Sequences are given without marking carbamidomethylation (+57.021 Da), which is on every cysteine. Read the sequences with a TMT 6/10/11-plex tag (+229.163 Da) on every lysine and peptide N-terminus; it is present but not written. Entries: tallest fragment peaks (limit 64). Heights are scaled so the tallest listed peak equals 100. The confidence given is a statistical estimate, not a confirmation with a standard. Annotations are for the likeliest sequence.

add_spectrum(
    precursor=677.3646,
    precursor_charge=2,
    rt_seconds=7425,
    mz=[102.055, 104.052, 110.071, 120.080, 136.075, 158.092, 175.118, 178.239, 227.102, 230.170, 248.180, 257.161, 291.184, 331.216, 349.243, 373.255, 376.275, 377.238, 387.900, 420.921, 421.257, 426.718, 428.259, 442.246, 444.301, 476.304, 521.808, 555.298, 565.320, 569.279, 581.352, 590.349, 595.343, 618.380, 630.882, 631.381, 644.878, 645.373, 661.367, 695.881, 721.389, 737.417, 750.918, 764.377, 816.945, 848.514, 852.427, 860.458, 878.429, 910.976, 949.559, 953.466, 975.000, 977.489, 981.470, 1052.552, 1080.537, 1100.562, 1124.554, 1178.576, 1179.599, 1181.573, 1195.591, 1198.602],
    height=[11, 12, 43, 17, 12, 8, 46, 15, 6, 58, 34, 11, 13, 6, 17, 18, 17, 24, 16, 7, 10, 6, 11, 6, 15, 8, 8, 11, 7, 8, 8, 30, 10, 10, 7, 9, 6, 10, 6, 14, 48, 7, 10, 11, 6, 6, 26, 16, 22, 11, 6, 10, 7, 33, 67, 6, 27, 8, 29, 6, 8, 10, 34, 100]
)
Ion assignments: {"Imm-E": 102.06, "Imm-M": 104.05, "Imm-F": 120.08, "y(1)-NH3": 158.09, "y(1)": 175.12, "cleaved tag": 230.17, "y(2)-NH3": 257.16, "a(1)": 349.24, "y(3)": 373.26, "b(1)": 377.24, "b(2)": 476.30, "b(3)": 590.35, "b(4)": 721.39, "y(6)": 764.38, "b(5)": 852.43, "y(8)": 977.49, "b(6)": 981.47, "b(7)": 1080.54, "b(8)": 1179.60}
First choice: FVNMMEVVR, probability 99%
Molecular formula: C57[13C]4H101N14[15N]O15S2
Theoretical neutral mass: 1352.7148 Da
Bond coverage: 8 of 8
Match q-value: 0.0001
From protein: Glutathione hydrolase (GGT1, A0ABI7Z0N0)
Organism: Felis catus

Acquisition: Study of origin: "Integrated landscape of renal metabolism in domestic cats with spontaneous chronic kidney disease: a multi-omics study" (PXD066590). The origin of the sample is Felis catus. Sample conditions: material: kidney medulla. The proteins had been digested by trypsin. Spectra were acquired on Orbitrap Fusion Lumos.